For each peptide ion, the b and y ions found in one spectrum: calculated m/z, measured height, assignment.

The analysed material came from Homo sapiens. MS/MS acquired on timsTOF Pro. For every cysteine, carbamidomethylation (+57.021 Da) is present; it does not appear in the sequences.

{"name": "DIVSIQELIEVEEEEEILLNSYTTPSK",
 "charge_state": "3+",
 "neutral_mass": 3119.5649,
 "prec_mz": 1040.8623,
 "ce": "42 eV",
 "ions": {"229.118": [974, "b2"], "328.187": [458, "b3"], "331.198": [566, "y3"], "415.219": [591, "b4"], "432.245": [749, "y4"], "533.293": [524, "y5"], "656.361": [516, "b6"], "696.356": [682, "y6"], "783.388": [616, "y7"], "785.404": [916, "b7"], "897.431": [999, "y8"], "898.488": [508, "b8"], "1010.515": [366, "y9"], "1011.572": [425, "b9"], "1123.599": [75, "y10"], "1140.615": [500, "b10"], "1236.683": [691, "y11"], "1239.683": [208, "b11"], "1297.142": [533, "y22²⁺"], "1365.726": [549, "y12"]}}

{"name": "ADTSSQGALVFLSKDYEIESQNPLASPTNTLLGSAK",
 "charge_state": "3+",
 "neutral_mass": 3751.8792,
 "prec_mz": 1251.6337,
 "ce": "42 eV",
 "ions": {"362.203": [644, "y4"], "475.287": [700, "y5"], "685.388": [999, "y14²⁺"], "689.419": [439, "y7"], "742.409": [84, "y15²⁺"], "803.462": [187, "y8"], "831.384": [607, "b9"], "849.955": [103, "y17²⁺"], "930.453": [719, "b10"], "963.478": [821, "b18²⁺"], "1001.563": [318, "y10"], "1088.595": [784, "y11"], "1135.545": [728, "b21²⁺"], "1159.632": [448, "y12"], "1192.566": [215, "b22²⁺"], "1241.093": [345, "b23²⁺"], "1297.635": [579, "b24²⁺"], "1333.153": [915, "b25²⁺"], "1369.769": [299, "y14"], "1483.812": [504, "y15"], "1689.875": [364, "y32²⁺"]}}

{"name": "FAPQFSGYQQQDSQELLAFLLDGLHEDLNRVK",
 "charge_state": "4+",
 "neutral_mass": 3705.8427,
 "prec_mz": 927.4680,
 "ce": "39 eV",
 "ions": {"444.224": [270, "b4"], "516.325": [624, "y4"], "590.825": [472, "y10²⁺"], "591.293": [791, "b5"], "629.409": [534, "y5"], "648.339": [708, "y11²⁺"], "678.325": [506, "b6"], "704.881": [576, "y12²⁺"], "735.346": [680, "b7"], "744.436": [611, "y6"], "761.423": [361, "y13²⁺"], "834.957": [562, "y14²⁺"], "870.476": [638, "y15²⁺"], "873.479": [569, "y7"], "898.409": [375, "b8"], "927.018": [583, "y16²⁺"], "983.560": [576, "y17²⁺"], "1048.081": [708, "y18²⁺"], "1112.110": [479, "y19²⁺"], "1180.643": [999, "y10"], "1277.169": [389, "y22²⁺"], "1282.585": [513, "b11"], "1484.644": [305, "b13"]}}

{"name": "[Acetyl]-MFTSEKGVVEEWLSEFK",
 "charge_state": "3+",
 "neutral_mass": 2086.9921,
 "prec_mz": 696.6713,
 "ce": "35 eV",
 "ions": {"294.181": [999, "y2"], "422.174": [513, "b3"], "423.224": [388, "y3"], "510.256": [467, "y4"], "623.340": [361, "y5"], "633.324": [66, "y10²⁺"], "638.249": [342, "b5"], "725.882": [848, "y12²⁺"], "766.344": [85, "b6"], "809.419": [473, "y6"], "823.365": [348, "b7"], "884.444": [381, "y15²⁺"], "922.434": [526, "b8"], "938.462": [480, "y7"], "957.978": [815, "y16²⁺"], "1021.502": [125, "b9"], "1067.504": [381, "y8"], "1150.545": [401, "b10"], "1166.573": [151, "y9"]}}

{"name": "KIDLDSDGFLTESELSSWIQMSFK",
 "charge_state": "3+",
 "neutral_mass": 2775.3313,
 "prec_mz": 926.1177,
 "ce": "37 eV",
 "ions": {"294.181": [511, "y2"], "381.213": [610, "y3"], "512.254": [435, "y4"], "513.758": [282, "y8²⁺"], "552.782": [640, "b10²⁺"], "557.273": [663, "y9²⁺"], "613.816": [709, "y10²⁺"], "640.312": [946, "y5"], "667.827": [214, "b12²⁺"], "711.343": [679, "b13²⁺"], "721.853": [709, "y12²⁺"], "753.396": [671, "y6"], "775.865": [587, "b14²⁺"], "786.374": [724, "y13²⁺"], "787.383": [640, "b7"], "832.407": [595, "b15²⁺"], "844.405": [397, "b8"], "875.923": [671, "b16²⁺"], "939.476": [297, "y7"], "991.473": [412, "b9"], "995.485": [999, "y17²⁺"], "1026.508": [496, "y8"], "1069.020": [572, "b19²⁺"], "1104.557": [587, "b10"], "1113.540": [656, "y9"], "1198.570": [625, "b21²⁺"], "1205.605": [69, "b11"], "1226.624": [153, "y10"], "1242.086": [808, "b22²⁺"], "1334.647": [397, "b12"], "1355.666": [397, "y11"]}}

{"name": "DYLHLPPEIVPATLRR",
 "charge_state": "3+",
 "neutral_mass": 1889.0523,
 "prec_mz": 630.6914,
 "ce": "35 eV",
 "ions": {"279.098": [746, "b2"], "357.224": [819, "y6²⁺"], "444.304": [445, "y3"], "529.241": [518, "b4"], "576.348": [548, "y10²⁺"], "616.389": [451, "y5"], "624.875": [999, "y11²⁺"], "642.325": [632, "b5"], "681.417": [445, "y12²⁺"], "713.442": [205, "y6"], "739.377": [313, "b6"], "806.488": [644, "y14²⁺"], "812.510": [734, "y7"], "965.473": [530, "b8"], "1054.637": [361, "y9"], "1151.690": [235, "y10"]}}

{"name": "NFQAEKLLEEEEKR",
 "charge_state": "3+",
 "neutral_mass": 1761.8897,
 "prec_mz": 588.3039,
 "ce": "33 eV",
 "ions": {"390.177": [543, "b3"], "410.196": [695, "y6²⁺"], "432.257": [527, "y3"], "466.738": [671, "y7²⁺"], "523.280": [96, "y8²⁺"], "587.327": [999, "y9²⁺"], "690.342": [431, "y5"], "751.396": [424, "y12²⁺"], "819.384": [623, "y6"], "831.436": [336, "b7"], "932.468": [583, "y7"], "1045.552": [480, "y8"], "1073.563": [104, "b9"], "1302.690": [464, "y10"]}}

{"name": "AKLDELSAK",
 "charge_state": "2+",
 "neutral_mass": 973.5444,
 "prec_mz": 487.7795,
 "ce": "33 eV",
 "ions": {"305.182": [539, "y3"], "313.223": [804, "b3"], "418.266": [866, "y4"], "428.250": [752, "b4"], "547.309": [999, "y5"], "557.293": [681, "b5"], "662.336": [619, "y6"], "757.409": [707, "b7"], "775.420": [752, "y7"]}}

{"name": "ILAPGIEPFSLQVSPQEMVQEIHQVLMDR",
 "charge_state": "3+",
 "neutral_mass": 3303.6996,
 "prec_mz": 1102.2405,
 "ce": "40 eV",
 "ions": {"421.186": [999, "y3"], "565.371": [666, "b6"], "694.413": [624, "b7"], "938.535": [239, "b9"], "1011.540": [520, "y8"], "1025.567": [395, "b10"], "1140.583": [853, "y9"], "1184.093": [531, "y20²⁺"], "1306.154": [728, "y22²⁺"], "1336.691": [94, "b24²⁺"], "1365.778": [677, "b13"]}}

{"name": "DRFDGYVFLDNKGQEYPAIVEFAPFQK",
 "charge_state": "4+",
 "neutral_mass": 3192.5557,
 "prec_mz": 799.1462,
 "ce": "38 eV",
 "ions": {"260.150": [124, "y4²⁺"], "419.204": [638, "b3"], "422.240": [689, "y3"], "427.196": [446, "b7²⁺"], "483.258": [999, "y8²⁺"], "500.730": [440, "b8²⁺"], "519.293": [813, "y4"], "534.231": [372, "b4"], "557.272": [356, "b9²⁺"], "590.330": [226, "y5"], "623.845": [576, "y11²⁺"], "705.377": [576, "y12²⁺"], "737.398": [440, "y6"], "754.315": [203, "b6"], "764.365": [457, "b13²⁺"], "828.394": [209, "b14²⁺"], "853.384": [378, "b7"], "866.441": [531, "y7"], "892.916": [502, "b15²⁺"], "965.509": [333, "y8"], "974.447": [587, "b16²⁺"], "1000.452": [480, "b8"], "1022.974": [305, "b17²⁺"], "1058.492": [570, "b18²⁺"], "1078.593": [310, "y9"], "1113.536": [367, "b9"], "1115.034": [378, "b19²⁺"], "1149.630": [203, "y10"], "1164.568": [333, "b20²⁺"], "1228.563": [508, "b10"], "1229.090": [260, "b21²⁺"], "1246.683": [316, "y11"], "1342.606": [525, "b11"]}}